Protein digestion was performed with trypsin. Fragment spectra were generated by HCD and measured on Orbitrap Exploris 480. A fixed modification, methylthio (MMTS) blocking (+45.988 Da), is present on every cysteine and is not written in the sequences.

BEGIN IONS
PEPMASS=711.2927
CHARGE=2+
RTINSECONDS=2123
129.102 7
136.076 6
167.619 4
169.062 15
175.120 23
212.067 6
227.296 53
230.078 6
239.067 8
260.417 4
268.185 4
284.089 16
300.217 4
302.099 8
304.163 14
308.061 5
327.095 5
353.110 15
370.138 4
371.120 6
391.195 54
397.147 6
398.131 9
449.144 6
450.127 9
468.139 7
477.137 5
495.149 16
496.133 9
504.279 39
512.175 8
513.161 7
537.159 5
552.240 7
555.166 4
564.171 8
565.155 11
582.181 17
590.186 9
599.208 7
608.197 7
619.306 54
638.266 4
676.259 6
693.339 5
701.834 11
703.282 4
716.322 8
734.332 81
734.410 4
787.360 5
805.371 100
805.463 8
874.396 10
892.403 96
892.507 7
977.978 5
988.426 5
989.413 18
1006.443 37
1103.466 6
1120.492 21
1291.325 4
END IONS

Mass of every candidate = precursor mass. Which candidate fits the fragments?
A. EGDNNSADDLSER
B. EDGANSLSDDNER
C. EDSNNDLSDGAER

The answer is A, EGDNNSADDLSER. Matched b and y ion counts: 11 for A, 4 for B and 2 for C.

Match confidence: 0.99
Assignments: y7 (805.371), y8 (892.403), y6 (734.332), y5 (619.306), y3 (391.195), y4 (504.279), y9 (1006.443), y1 (175.120), y10 (1120.492), y9-NH3 (989.413), b3-H2O (284.089), b2-H2O (169.062), y2 (304.163), y8-H2O (874.396), b4-H2O (398.131), y6-H2O (716.322), b3 (302.099), b5-H2O (512.175), b5-NH3 (513.161), b6-H2O (599.208), y10-NH3^2 (552.240), int. DN (230.078), y10-NH3 (1103.466), y7-H2O (787.360), y12-NH3^2 (638.266)